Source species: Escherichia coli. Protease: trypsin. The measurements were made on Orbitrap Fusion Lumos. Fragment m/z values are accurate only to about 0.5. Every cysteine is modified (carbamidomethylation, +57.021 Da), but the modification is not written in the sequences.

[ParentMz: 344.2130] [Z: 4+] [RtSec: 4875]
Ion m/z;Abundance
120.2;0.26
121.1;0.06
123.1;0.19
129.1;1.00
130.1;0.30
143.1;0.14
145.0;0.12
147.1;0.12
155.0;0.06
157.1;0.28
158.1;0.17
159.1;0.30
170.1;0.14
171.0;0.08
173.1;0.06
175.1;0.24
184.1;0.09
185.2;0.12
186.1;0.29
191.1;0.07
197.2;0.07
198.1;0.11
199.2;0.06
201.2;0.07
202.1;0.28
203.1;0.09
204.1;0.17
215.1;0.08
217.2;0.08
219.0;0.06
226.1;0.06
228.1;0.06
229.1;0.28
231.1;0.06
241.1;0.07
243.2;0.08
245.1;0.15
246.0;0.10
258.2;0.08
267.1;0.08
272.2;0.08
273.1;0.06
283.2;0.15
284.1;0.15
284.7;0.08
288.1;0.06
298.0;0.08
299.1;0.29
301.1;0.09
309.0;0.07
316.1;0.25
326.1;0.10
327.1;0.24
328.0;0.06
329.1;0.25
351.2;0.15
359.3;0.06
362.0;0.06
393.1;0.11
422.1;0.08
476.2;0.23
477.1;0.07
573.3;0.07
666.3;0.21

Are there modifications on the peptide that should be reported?
No reportable modification.

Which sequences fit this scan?
LAIKPGKPFAFGK
Confidence in the match: 0.99
Not ruled out: n/a

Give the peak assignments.
120.2 [immonium F], 129.1 [y1-18], 147.1 [y1], 157.1 [a2], 185.2 [b2], 186.1 [y2-18], 204.1 [y2], 351.2 [y3], 422.1 [y4], 666.3 [y6]